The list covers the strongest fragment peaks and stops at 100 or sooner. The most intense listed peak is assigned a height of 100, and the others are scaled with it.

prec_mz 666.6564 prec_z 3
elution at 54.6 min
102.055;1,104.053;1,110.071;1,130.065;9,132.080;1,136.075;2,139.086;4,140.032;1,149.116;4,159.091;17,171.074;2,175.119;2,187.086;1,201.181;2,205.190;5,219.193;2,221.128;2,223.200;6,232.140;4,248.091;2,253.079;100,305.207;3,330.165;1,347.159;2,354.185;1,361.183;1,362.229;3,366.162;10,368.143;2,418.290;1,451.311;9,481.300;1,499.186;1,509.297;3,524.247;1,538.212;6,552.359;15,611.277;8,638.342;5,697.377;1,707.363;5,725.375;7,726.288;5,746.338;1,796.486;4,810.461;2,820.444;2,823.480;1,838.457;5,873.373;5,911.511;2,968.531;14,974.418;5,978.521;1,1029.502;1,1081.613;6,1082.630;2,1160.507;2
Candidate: [+304.2054]-GFESLWTFDSYEGR
Probability correct: 99%
Runners-up: nothing close
Chemical formula: C85[13C]7H128N21[15N]O28 | Monoisotopic mass: 1996.9474 Da | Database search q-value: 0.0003 | Neutral mass: 1996.947 Da
Assigned peaks:
imm. E 102.055
imm. Y 136.075
imm. W 159.091
y1 175.119
y2 232.140
int ESL 330.165
y3 361.183
b1 362.229
a2 481.300
b2 509.297
y4 524.247
y5 611.277
b3 638.342
a4 697.377
b4-18 707.363
b4 725.375
a5 810.461
b5-18 820.444
b5 838.457
y7 873.373
y8 974.418
y9 1160.507

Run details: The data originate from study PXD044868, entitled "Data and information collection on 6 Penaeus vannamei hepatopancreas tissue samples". The biological source of the sample is Penaeus vannamei. Proteins were cut into peptides with trypsin. Run on Q Exactive HF.